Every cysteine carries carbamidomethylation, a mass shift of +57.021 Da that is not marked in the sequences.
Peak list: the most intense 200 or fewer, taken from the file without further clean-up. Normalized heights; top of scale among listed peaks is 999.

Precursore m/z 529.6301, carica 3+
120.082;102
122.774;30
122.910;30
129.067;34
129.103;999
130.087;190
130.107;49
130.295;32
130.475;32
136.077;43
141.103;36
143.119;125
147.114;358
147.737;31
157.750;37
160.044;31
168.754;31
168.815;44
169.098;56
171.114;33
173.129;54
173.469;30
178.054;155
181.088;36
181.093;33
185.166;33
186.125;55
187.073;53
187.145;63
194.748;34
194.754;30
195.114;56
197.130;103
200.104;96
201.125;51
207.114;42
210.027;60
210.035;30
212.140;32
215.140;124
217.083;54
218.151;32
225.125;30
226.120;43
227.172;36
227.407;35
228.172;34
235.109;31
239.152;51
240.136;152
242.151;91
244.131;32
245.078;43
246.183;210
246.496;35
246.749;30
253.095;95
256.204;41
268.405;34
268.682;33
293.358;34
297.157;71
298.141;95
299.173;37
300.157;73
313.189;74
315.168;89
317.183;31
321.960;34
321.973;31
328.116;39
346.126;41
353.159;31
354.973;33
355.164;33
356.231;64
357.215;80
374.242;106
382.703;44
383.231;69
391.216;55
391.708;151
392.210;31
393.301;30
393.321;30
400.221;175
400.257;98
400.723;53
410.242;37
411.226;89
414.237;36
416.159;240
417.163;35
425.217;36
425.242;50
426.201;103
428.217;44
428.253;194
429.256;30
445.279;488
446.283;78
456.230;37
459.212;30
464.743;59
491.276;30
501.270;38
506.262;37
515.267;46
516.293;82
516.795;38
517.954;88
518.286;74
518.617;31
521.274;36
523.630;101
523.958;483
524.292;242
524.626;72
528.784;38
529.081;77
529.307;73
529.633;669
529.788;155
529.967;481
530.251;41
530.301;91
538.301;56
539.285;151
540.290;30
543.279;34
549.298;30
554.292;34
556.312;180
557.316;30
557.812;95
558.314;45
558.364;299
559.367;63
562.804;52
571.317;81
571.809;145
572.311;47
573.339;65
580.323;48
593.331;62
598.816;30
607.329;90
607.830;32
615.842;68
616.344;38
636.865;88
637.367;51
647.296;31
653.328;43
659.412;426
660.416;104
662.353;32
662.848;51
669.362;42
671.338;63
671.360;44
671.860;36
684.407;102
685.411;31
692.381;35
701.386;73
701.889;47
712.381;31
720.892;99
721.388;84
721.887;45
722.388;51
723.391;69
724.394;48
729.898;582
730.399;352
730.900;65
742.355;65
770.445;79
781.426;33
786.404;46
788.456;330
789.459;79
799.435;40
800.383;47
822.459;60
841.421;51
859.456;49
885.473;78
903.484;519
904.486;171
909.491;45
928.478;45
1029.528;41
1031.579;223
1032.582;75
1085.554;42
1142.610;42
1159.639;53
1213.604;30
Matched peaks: 147.114: y1, 246.183: y2, 374.242: y3, 445.279: y4, 558.364: y5, 659.412: y6, 788.456: y7, 903.484: y8, 1031.579: y9, 516.293: y9^2, 1159.639: y10, 580.323: y10^2, 636.865: y11^2, 701.386: y12^2, 729.898: y13^2, 186.125: b2, 315.168: b3, 428.253: b4, 556.312: b5, 684.407: b6, 799.435: b7, 400.221: b7^2, 928.478: b8, 464.743: b8^2, 1029.528: b9, 515.267: b9^2, 1142.610: b10, 571.809: b10^2, 607.329: b11^2, 671.360: b12^2, 720.892: b13^2, 129.103: y1-H2O, 130.087: y1-NH3, 228.172: y2-H2O, 356.231: y3-H2O, 357.215: y3-NH3, 770.445: y7-H2O, 885.473: y8-H2O, 571.317: y10-H2O^2, 692.381: y12-H2O^2, 169.098: b2-NH3, 297.157: b3-H2O, 298.141: b3-NH3, 410.242: b4-H2O, 411.226: b4-NH3, 538.301: b5-H2O, 539.285: b5-NH3, 781.426: b7-H2O, 391.216: b7-H2O^2, 391.708: b7-NH3^2, 456.230: b8-NH3^2, 506.262: b9-H2O^2, 562.804: b10-H2O^2, 598.816: b11-NH3^2, 662.353: b12-H2O^2, 662.848: b12-NH3^2, 712.381: b13-NH3^2, 400.257: a4, 523.630: precursor-H2O^3, 523.958: precursor-NH3^3, 529.633: precursor^3, 187.073: int. GE, 187.145: int. TL-CO, 197.130: int. TL-H2O, 200.104: int. AQ, 215.140: int. TL, 217.083: int. DE-CO, 242.151: int. IQ, 244.131: int. KD, 245.078: int. DE, 299.173: int. AQV, 300.157: int. GEI, 313.189: int. LAQ, 328.116: int. DET-H2O, 346.126: int. DET, 414.237: int. TLAQ, 428.217: int. GEIQ, 459.212: int. DETL, 130.107: y1-H2O isotope, 392.210: b7-NH3^2 isotope, 400.723: b7^2 isotope, 429.256: b4 isotope, 446.283: y4 isotope, 516.795: y9^2 isotope, 524.292: precursor-NH3^3 isotope, 524.626: precursor-NH3^3 2nd isotope, 529.967: precursor^3 isotope, 530.301: precursor^3 2nd isotope, 540.290: b5-NH3 isotope, 557.316: b5 isotope, 559.367: y5 isotope, 572.311: b10^2 isotope, 607.830: b11^2 isotope, 637.367: y11^2 isotope, 660.416: y6 isotope, 671.860: b12^2 isotope, 685.411: b6 isotope, 701.889: y12^2 isotope, 721.388: b13^2 isotope, 721.887: b13^2 2nd isotope, 722.388: b13^2 3rd isotope, 730.399: y13^2 isotope, 730.900: y13^2 2nd isotope, 789.459: y7 isotope, 904.486: y8 isotope, 1032.582: y9 isotope
Peptide call: KGEIQKDETLAQVK
Probability correct: 0.99
PTMs: none; Formula: C68H119N19O24; Theoretical neutral mass: 1585.8675 Da; Share of listed intensity explained: 73%; Bonds covered: 13 of 13; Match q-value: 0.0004; Source protein: Poly(Hydroxyalcanoate) granule associated protein (Phasin) (KsCSTR_33050, Q1Q4I8); Species: Kuenenia stuttgartiensis; Measured neutral mass: 1585.868 Da; Residues whose order the peaks leave open: none

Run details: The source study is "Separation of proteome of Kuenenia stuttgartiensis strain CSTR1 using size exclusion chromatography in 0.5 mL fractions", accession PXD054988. The sample was sourced from Candidatus Kuenenia stuttgartensis. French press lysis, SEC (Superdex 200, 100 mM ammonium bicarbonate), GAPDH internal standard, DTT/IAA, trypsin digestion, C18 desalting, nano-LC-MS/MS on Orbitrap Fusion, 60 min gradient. Sample details: run type: fraction series; strain: CSTR1; material: cell extract; extract: size exclusion fraction F4 (0.5 mL); fraction: F4. Proteolysis: trypsin. Recorded with HCD fragmentation (instrument: Orbitrap Fusion).